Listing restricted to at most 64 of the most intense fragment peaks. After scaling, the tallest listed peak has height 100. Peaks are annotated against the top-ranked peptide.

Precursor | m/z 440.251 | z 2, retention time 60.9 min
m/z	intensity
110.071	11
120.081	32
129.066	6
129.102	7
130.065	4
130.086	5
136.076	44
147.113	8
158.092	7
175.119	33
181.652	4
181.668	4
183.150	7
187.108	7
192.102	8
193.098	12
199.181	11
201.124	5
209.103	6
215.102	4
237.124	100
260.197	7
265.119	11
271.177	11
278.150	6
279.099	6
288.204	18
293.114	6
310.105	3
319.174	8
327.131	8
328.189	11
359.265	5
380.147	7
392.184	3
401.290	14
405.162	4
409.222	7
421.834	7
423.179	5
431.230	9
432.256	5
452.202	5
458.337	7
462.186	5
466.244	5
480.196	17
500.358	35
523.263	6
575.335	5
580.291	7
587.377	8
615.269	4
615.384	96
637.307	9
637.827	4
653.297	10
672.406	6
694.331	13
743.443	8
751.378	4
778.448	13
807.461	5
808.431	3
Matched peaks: 175.119 (y1) | 288.204 (y2) | 401.290 (y3) | 500.358 (y4) | 615.384 (y5) | 778.448 (y6) | 265.119 (b2) | 380.147 (b3) | 158.092 (y1-NH3) | 271.177 (y2-NH3) | 237.124 (a2) | 187.108 (internal-DV-CO) | 215.102 (internal-DV) | 279.099 (internal-YD) | 328.189 (internal-DVI) | 136.076 (imm(Y))
Proposed sequence: TYDVIIR
P(correct): 99%
Close rivals: none close
Mods: none; Formula: C40H66N10O12; Intensity explained: 55%; Cleavages seen: 6 of 6; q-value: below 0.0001; Source protein: Uncharacterized protein Rv2913c (Rv2913c, P9WJH9); Measured neutral mass: 878.487 Da; Order not shown by the fragments: none
Apparently also in the isolation window: HGGGGGGFGGGGFGSR, charge 3, m/z 440.87; its peaks: 319.174 (y3) | 466.244 (y4) | 480.196 (b7) | 523.263 (y5) | 637.307 (y7) | 694.331 (y8)

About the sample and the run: Sampled organism(s): Mycobacterium tuberculosis H37Rv. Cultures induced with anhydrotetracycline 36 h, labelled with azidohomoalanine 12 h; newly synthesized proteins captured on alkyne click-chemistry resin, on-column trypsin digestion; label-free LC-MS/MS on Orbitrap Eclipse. Proteins were digested with trypsin. Instrument for these spectra: Orbitrap Eclipse.